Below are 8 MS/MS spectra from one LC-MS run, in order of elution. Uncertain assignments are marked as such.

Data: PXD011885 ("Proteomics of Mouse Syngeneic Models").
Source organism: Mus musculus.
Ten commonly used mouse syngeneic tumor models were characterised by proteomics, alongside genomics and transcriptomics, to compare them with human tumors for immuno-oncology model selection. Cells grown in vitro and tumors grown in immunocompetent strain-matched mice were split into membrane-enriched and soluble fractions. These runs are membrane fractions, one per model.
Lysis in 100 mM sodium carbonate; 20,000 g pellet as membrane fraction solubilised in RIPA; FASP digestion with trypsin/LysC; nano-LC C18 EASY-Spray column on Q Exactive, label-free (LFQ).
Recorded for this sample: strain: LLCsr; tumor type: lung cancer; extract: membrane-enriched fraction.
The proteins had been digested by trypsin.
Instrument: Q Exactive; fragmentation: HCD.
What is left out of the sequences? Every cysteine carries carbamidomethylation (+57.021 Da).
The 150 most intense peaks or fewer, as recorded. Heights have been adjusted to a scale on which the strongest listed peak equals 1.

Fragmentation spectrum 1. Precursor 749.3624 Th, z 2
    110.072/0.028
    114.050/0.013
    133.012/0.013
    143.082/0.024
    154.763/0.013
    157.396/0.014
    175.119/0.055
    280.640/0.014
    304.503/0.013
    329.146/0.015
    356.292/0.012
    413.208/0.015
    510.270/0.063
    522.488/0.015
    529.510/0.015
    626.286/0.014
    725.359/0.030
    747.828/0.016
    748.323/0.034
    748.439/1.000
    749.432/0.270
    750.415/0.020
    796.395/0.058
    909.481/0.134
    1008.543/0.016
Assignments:
413.21: y3 +HEK
510.27: y4 +P
725.36: y6 +SQ
796.40: y7 +A
909.48: y8 +L
1008.54: y9 +V
143.08: b2 +AA
329.15: b4 +EG
110.07: Imm-H
First choice: AAEGCVLASQPHEK selected as M+1 [near certain]
Protein's organism: Mus musculus | Stretches of unproven order: E3-G4, S9-Q10, H12-K14

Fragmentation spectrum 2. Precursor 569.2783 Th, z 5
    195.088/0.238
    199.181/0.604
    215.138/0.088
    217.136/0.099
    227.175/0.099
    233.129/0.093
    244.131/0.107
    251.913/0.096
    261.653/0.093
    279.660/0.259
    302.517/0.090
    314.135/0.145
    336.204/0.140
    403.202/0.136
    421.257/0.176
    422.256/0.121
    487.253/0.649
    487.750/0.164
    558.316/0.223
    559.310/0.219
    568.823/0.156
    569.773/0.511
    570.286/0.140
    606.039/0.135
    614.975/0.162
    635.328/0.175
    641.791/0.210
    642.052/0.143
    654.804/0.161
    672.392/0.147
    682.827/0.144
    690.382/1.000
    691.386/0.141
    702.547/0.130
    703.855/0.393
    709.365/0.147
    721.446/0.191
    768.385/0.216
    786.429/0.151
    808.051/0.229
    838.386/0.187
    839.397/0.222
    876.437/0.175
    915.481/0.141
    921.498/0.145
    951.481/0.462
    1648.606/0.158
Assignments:
336.20: y5²⁺
786.43: y6 +D
635.33: y10²⁺
703.86: y11²⁺ +H
227.18: b2 +LI
421.26: b4 +GH
558.32: b5 +H
279.66: b5²⁺
768.39: y12-H2O²⁺
199.18: a2
First choice: LIGHHGAEDATDAFHAFHQDLHFVR selected as M+1 [very likely]
Protein's organism: Mus musculus | Stretches of unproven order: G3-H4, G6-F14, A16-Q19, L21-R25

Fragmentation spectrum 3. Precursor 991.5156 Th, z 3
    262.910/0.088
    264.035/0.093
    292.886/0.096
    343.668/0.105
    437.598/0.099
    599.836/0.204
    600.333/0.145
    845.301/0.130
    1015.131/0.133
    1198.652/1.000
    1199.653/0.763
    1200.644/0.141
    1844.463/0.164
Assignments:
1198.65: y11
599.84: y11²⁺
600.33: y11²⁺ isotope
1199.65: y11 isotope
First choice: AQNQGEGAYEAELIVSIPPQADFIGVVR selected as M+1 [toss-up]

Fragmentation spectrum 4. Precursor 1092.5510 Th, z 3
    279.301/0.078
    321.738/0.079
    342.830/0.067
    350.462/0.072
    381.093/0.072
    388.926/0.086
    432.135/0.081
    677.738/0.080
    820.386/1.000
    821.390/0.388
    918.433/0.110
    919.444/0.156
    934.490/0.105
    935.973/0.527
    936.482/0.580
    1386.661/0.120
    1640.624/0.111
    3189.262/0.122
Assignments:
820.39: y7
919.44: y8 +V
935.97: y17²⁺
918.43: b8
1386.66: b13-H2O
821.39: y7 isotope
936.48: y17²⁺ isotope
First choice: SPVFMQIDLQSSAPPLLDDSLTVPETCSVK selected as M+1 [toss-up]

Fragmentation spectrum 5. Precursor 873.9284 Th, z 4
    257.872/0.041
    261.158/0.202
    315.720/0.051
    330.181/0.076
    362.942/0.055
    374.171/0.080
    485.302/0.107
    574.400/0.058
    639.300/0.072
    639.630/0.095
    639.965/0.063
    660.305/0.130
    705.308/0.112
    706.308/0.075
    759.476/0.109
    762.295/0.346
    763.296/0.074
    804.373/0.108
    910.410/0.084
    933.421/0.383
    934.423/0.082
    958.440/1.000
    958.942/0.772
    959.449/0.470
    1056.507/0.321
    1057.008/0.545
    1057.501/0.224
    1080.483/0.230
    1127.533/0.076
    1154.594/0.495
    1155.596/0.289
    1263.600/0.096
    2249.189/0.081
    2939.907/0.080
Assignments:
660.31: y5
1154.59: y10
958.44: y17²⁺
639.30: y17³⁺
1056.51: y19²⁺ +PV
261.16: b2 +IF
705.31: b6
804.37: b7 +V
933.42: b8 +E
1080.48: b9 +F
374.17: internal PEF
639.63: y17³⁺ isotope
639.97: y17³⁺ 2nd isotope
706.31: b6 isotope
934.42: b8 isotope
958.94: y17²⁺ isotope
959.45: y17²⁺ 2nd isotope
1057.01: y19²⁺ isotope
1057.50: y19²⁺ 2nd isotope
1155.60: y10 isotope
First choice: IFEEDAVEFISVPVPEFADSDPANIVHDFNK selected as M+2 [very likely]
Protein's organism: Mus musculus | Stretches of unproven order: I1-F2, E3-A6, I10-V12, P13-V14, P15-D21, P22-V26, H27-K31

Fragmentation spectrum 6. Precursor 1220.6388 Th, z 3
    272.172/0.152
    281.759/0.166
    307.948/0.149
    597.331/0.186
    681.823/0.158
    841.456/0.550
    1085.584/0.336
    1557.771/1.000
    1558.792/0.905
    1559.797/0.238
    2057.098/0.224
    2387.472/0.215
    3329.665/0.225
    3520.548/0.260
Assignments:
272.17: y2 +PR
597.33: y5 +PDI
841.46: y7 +PF
1085.58: y9 +PF
1557.77: y14
First choice: ILLGPDHLPALDSPSFQGEIPNGGFPFPFPDIPR selected as M+2 [toss-up]

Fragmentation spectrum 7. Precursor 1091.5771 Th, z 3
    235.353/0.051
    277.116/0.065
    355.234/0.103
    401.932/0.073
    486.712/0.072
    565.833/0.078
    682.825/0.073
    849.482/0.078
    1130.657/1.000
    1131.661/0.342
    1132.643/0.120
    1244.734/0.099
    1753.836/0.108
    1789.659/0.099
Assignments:
849.48: y7
1130.66: y10 +PAI
565.83: y10²⁺
355.23: b3 +QLL
277.12: internal FE
1131.66: y10 isotope
First choice: QLLPEPTTAGNQEMELFELPAIYEIGIVR selected as M+1 [toss-up]

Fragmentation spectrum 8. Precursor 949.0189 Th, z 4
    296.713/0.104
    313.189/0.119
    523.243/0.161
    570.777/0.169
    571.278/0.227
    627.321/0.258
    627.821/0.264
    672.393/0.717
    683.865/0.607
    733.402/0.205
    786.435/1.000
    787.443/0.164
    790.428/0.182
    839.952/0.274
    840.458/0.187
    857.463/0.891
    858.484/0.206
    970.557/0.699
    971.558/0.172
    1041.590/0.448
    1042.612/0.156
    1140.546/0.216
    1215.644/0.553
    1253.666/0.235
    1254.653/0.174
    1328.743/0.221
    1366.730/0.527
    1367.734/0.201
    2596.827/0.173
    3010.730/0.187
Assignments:
672.39: y6
786.44: y7 +N
857.46: y8 +A
970.56: y9 +I
1041.59: y10 +A
1215.64: y12 +SS
1328.74: y13 +I
1140.55: b10
570.78: b10²⁺
627.32: b11²⁺ +L
1366.73: b12 +L
683.87: b12²⁺
733.40: b13²⁺ +V
790.43: b14²⁺ +N
839.95: b15²⁺ +V
313.19: internal VNV
571.28: b10²⁺ isotope
627.82: b11²⁺ isotope
787.44: y7 isotope
840.46: b15²⁺ isotope
971.56: y9 isotope
1367.73: b12 isotope
First choice: LAVERPEDETLLVNVVCGILSGVISSAIANPTDVLK selected as M+1 [very likely]
Protein's organism: Mus musculus | Stretches of unproven order: L1-T10, V16-V23, P31-K36